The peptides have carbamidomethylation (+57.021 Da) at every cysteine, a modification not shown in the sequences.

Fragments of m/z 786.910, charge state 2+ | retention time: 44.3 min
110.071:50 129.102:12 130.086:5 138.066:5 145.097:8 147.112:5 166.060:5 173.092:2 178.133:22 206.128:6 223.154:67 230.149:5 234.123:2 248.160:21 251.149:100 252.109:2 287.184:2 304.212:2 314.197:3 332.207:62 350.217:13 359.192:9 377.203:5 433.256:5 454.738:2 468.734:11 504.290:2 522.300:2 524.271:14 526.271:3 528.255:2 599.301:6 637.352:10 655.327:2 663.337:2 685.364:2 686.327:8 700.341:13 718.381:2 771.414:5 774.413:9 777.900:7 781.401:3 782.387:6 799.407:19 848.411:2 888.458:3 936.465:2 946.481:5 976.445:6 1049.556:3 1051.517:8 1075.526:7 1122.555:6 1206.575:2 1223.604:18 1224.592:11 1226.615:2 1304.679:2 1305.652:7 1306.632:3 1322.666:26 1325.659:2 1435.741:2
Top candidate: HLVTAYNHLFETK [near certain]
PTMs: none; Calculated mass: 1571.8096 Da; From protein: Peptidyl-prolyl cis-trans isomerase FKBP3 (FKBP3, Q00688); Residues: 58-70; Species: Homo sapiens; Observed mass: 1571.805 Da
Annotated peaks:
110.071 50 immonium H
129.102 12 y1-18
130.086 5 y1-17
138.066 5 ?
145.097 8 int TA-28
147.112 5 y1
166.060 5 ?
173.092 2 int TA
178.133 22 ?
206.128 6 ?
223.154 67 a2
230.149 5 y2-18
234.123 2 ?
248.160 21 y2
251.149 100 b2
252.109 2 int NH
287.184 2 ?
304.212 2 ?
314.197 3 ?
332.207 62 b3-18
350.217 13 b3
359.192 9 y3-18
377.203 5 y3
433.256 5 b4-18
454.738 2 ?
468.734 11 b8^2+
504.290 2 b5-18
522.300 2 b5
524.271 14 y4
526.271 3 ?
528.255 2 int YNHL
599.301 6 ?
637.352 10 y5
655.327 2 ?
663.337 2 b11^2+
685.364 2 b6
686.327 8 ?
700.341 13 ?
718.381 2 y12^2+
771.414 5 a7
774.413 9 y6
777.900 7 prec-18^2+
781.401 3 b7-18
782.387 6 b7-17
799.407 19 b7
848.411 2 ?
888.458 3 y7
936.465 2 b8
946.481 5 ?
976.445 6 ?
1049.556 3 b9
1051.517 8 y8
1075.526 7 ?
1122.555 6 y9
1206.575 2 y10-17
1223.604 18 y10
1224.592 11 ?
1226.615 2 ?
1304.679 2 ?
1305.652 7 y11-17
1306.632 3 ?
1322.666 26 y11
1325.659 2 b11
1435.741 2 y12

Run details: Taxonomy: Homo sapiens. Frag. method: HCD.